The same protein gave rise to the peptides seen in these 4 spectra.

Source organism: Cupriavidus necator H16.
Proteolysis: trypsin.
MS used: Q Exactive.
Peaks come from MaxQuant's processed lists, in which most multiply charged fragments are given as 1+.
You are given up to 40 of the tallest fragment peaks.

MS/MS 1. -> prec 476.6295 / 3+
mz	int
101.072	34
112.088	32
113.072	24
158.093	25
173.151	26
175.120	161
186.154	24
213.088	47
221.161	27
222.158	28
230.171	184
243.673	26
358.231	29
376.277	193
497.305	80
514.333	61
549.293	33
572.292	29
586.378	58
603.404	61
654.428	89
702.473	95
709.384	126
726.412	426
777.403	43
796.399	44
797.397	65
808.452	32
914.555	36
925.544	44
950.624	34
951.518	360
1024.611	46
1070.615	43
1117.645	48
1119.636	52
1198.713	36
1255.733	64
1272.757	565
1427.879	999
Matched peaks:
  376.277 y1
  603.404 y3
  702.473 y4
  914.555 y6
  358.231 b1
  514.333 b2
  726.412 b4
  586.378 y3-NH3
  497.305 b2-NH3
  709.384 b4-NH3
  808.452 b5-NH3
  1427.879 precursor
  101.072 imm. Q
  112.088 imm. R-NH3
  230.171 whole tag
Call: [TMT6plex]-QRPDVQVK[TMT6plex], 99%

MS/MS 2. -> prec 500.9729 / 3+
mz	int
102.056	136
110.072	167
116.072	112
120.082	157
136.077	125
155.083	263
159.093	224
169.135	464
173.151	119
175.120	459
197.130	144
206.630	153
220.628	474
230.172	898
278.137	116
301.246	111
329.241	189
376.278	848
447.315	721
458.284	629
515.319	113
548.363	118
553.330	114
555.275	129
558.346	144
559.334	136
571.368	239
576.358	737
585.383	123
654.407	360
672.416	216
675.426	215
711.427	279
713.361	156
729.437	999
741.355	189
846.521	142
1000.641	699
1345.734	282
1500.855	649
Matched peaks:
  376.278 y1
  447.315 y2
  576.358 y3
  675.426 y4
  329.241 b1
  458.284 b2
  571.368 b3
  672.416 b4
  729.437 b5
  558.346 y3-H2O
  559.334 y3-NH3
  654.407 b4-H2O
  711.427 b5-H2O
  301.246 a1
  155.083 int(GP)
  169.135 int(PV-CO)
  197.130 int(PV)
  102.056 imm. E
  230.172 whole tag
Call: [TMT6plex]-VEITGPVEAK[TMT6plex], 99%

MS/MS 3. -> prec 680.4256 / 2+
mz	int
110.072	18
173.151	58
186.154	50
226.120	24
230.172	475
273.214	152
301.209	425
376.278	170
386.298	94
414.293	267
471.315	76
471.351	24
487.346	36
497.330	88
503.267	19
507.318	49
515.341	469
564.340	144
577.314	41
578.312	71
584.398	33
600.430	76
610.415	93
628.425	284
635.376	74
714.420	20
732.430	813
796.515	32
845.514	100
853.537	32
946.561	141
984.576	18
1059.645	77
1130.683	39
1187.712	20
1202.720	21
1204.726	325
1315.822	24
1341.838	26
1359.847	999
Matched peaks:
  376.278 y1
  507.318 y2
  564.340 y3
  635.376 y4
  732.430 y5
  845.514 y6
  946.561 y7
  1059.645 y8
  301.209 b1
  414.293 b2
  515.341 b3
  628.425 b4
  796.515 b6
  853.537 b7
  984.576 b8
  497.330 b3-H2O
  610.415 b4-H2O
  273.214 a1
  386.298 a2
  487.346 a3
  600.430 a4
  1359.847 precursor
  226.120 int(PAG)
  230.172 whole tag
Call: [TMT6plex]-AITLPAGMK[TMT6plex], 99%

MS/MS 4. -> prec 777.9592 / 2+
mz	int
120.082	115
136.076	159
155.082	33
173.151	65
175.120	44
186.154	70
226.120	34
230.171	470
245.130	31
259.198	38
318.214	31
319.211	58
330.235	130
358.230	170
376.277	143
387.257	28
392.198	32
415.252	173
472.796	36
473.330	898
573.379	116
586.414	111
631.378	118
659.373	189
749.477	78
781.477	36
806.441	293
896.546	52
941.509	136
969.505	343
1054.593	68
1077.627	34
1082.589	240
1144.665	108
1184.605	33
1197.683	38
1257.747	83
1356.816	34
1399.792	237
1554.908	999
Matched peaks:
  376.277 y1
  473.330 y2
  586.414 y3
  749.477 y4
  896.546 y5
  1197.683 y8
  358.230 b2
  415.252 b3
  659.373 b5
  806.441 b6
  969.505 b7
  1082.589 b8
  259.198 a1
  330.235 a2
  387.257 a3
  631.378 a5
  941.509 a7
  1054.593 a8
  1554.908 precursor
  155.082 int(GP)
  226.120 int(AGP)
  245.130 int(PF)
  392.198 int(PFF)
  120.082 imm. F
  136.076 imm. Y
  230.171 whole tag
Call: [TMT6plex]-GAGPFFYLPK[TMT6plex], 99%

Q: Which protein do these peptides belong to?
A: Malate synthase (aceB, Q0K9K7).

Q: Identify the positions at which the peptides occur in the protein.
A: AITLPAGMK (2-10), VEITGPVEAK (90-99), GAGPFFYLPK (203-212), QRPDVQVK (391-398).

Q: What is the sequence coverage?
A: 7% (37 of 528 residues).